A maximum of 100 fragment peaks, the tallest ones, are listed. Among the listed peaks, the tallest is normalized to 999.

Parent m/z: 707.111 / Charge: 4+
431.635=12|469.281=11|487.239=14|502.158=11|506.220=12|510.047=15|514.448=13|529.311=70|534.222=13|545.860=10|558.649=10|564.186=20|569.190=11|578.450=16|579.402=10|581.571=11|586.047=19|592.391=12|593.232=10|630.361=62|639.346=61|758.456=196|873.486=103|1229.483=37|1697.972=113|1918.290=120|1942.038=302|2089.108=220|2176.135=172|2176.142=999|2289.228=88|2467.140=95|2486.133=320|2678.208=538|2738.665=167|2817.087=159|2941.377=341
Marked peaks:
* 1942.04 = y18
* 2089.11 = y19
* 758.46 = y7
* 2176.14 = y20
* 1697.97 = y16
* 873.49 = y8
* 2289.23 = y21
* 529.31 = y5
* 630.36 = y6
Possible peptides: {"NDGSYISFDENAAVIIKDDKTPVGTR": "90%"}
Mods: none
Calculated monoisotopic mass: 2824.3879 Da
Share of listed intensity explained: 30%
Cleavages seen: 9 of 25
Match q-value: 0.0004
Order not fixed by the main ion series: N1-Y5, D9-E10, N11-D18, P22-R26

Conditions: Organism of origin: Clostridioides difficile 630. Sample details: strain: 630; method: 15N metabolic labelling; ZIC-HILIC fractionation; nanoLC FT-ICR MS/MS. For digestion, trypsin was used.